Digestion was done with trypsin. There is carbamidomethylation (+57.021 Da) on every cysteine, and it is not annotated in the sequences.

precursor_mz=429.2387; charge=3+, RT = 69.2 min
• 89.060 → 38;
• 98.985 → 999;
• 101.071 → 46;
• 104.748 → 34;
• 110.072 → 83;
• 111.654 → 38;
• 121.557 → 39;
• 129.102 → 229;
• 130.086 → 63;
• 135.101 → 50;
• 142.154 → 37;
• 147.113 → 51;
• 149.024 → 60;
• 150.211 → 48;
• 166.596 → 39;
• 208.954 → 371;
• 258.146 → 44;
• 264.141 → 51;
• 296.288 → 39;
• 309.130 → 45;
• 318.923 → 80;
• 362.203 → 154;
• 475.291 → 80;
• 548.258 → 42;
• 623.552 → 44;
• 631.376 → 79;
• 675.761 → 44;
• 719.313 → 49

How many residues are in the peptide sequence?
Peptide length = 11 residues.

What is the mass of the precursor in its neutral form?
Multiplying (m/z − 1.00728) by 3 gives a neutral mass of 1284.694 Da.

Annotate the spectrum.
101.071: imm Q | 110.072: imm H | 129.102: y(1)-H2O | 130.086: y(1)-NH3 | 147.113: y(1) | 258.146: y(2)-NH3 | 264.141: b(4) 2+ | 362.203: y(3) | 475.291: y(4) | 631.376: y(6)

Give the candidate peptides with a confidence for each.
KFHNQGVISQK (99%)

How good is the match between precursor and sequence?
The calculated m/z equals 429.2386; accordingly, the error equals +0.3 ppm.

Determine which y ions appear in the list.
y1, y3, y4 and y6.

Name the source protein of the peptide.
Putative outer membrane protein (NCTC13338_00366, A0A377IPS7, Helicobacter pylori), residues 1203 to 1213; the same sequence is also encoded elsewhere (other genes: 34).

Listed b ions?
b4.